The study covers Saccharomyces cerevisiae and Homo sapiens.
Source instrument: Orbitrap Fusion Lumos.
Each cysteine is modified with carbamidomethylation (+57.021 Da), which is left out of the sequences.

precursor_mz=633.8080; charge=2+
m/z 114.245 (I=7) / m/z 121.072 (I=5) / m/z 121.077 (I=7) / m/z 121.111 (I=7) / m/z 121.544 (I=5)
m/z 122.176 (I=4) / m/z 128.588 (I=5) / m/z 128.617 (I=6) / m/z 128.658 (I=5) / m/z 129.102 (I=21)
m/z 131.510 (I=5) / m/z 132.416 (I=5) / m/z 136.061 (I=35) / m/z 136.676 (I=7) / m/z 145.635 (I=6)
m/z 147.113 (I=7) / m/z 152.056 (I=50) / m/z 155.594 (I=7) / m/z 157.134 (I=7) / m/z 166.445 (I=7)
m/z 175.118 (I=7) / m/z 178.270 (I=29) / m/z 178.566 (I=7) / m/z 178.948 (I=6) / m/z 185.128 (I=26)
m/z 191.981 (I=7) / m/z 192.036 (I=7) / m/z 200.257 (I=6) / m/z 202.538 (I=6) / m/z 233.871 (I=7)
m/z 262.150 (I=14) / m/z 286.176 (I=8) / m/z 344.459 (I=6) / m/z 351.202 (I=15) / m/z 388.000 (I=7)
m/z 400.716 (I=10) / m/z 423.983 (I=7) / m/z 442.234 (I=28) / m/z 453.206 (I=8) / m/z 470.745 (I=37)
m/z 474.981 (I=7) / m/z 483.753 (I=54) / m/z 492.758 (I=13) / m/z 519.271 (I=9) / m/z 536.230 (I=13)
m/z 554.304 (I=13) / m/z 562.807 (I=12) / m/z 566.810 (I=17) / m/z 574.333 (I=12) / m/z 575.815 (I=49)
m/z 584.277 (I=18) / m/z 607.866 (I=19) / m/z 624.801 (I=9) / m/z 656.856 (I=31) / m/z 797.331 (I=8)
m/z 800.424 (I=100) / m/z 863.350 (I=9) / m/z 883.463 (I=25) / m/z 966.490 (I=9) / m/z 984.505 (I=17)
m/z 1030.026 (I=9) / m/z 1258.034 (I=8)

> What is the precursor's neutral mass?
Result 1265.601 Da; calc: (m/z − 1.00728) × 2.

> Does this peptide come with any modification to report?
Yep: phosphorylation on T4.

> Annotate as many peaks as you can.
157.134,a2+
175.118,y1+
185.128,b2+
262.150,y2+
286.176,b3+
400.716,y7++
442.234,y8-H3PO4++
492.758,y9-H3PO4++
574.333,y5+
624.801,parent-H2O++
800.424,y7+
883.463,y8-H3PO4+
984.505,y9-H3PO4+

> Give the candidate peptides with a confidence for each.
IATT[+79.9663]PEAQISR 99%

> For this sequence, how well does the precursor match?
Against the calculated m/z of 633.8081, the error is -0.2 ppm.

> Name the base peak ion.
m/z 800.424, ion y7+, the last 7 residues (PEAQISR), charge 1+.